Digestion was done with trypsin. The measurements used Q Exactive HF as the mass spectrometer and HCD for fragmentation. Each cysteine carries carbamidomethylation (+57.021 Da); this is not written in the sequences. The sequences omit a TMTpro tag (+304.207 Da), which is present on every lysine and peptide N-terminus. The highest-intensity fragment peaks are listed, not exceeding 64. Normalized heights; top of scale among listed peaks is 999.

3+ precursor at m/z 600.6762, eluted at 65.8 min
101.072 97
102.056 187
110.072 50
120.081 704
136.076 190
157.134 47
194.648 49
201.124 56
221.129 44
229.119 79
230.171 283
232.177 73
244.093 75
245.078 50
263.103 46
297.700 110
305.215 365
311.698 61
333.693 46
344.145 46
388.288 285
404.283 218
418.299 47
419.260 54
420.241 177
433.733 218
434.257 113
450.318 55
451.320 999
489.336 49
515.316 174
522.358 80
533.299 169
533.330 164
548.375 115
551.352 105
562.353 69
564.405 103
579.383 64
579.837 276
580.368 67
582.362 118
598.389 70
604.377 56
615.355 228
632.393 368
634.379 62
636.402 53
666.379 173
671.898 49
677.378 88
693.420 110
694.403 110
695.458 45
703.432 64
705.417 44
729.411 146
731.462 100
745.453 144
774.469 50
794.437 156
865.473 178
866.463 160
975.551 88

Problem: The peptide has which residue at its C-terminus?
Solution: Residue: lysine (K).

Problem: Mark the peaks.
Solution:
mz,ion
451.320,y1 +K
522.358,y2 +A
579.383,y3 +G
636.402,y4 +G
693.420,y5 +G
404.283,b1 +V
551.352,b2 +F
666.379,b3 +D
794.437,b4 +Q
865.473,b5 +A
562.353,y3-NH3
244.093,int. EGG
101.072,Imm-Q
102.056,Imm-E
120.081,Imm-F
305.215,whole tag

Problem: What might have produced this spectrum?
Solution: VFDQALEGGGAK (very high, 99%)

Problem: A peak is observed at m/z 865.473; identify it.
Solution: mz=865.473; ion=b5; description=the first 5 residues (VFDQA), charge 1+

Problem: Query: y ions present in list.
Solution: y1, y2, y3, y4 and y5.

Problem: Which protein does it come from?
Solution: Protein kinase domain-containing protein (At3g24190, A0A384KHA5), residues 493 to 504; the same sequence is also encoded elsewhere (other genes: 3).

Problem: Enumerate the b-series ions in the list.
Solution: b1, b2, b3, b4 and b5.